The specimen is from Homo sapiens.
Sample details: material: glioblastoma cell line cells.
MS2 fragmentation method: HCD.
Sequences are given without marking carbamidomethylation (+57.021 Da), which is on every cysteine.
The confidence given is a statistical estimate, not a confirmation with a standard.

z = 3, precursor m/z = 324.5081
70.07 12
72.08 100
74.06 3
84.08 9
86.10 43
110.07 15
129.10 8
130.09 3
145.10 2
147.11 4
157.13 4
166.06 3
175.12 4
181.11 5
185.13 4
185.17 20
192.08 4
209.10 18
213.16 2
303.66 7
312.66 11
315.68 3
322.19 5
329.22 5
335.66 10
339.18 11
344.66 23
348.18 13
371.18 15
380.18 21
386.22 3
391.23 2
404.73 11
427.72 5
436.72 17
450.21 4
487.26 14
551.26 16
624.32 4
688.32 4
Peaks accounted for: 72.08 is immonium V, 74.06 is immonium T, 86.10 is immonium L/I, 110.07 is immonium H, 157.13 is int IA-CO, 175.12 is y(1), 181.11 is int AH-CO, 185.13 is int IA, 185.17 is a(2), 209.10 is int AH, 213.16 is b(2), 312.66 is y(5)-CH4SO^2, 322.19 is int IAH, 335.66 is y(5)-H2O^2, 344.66 is y(5)^2, 348.18 is y(6)-CH4SO^2, 371.18 is y(6)-H2O^2, 380.18 is y(6)^2, 386.22 is y(3)-CH4SO, 404.73 is y(7)-CH4SO^2, 427.72 is y(7)-H2O^2, 436.72 is y(7)^2, 450.21 is y(3), 487.26 is y(4)-CH4SO, 551.26 is y(4), 624.32 is y(5)-CH4SO, 688.32 is y(5)
Shortlist: {"VIAHTQM[Oxidation]R": "confident"}
Mods: oxidation on M7 | Calculated mass: 970.5018 Da | Intensity explained: 84% | Protein: Large ribosomal subunit protein uL3 (RPL3, P39023) | Position in protein: 162-169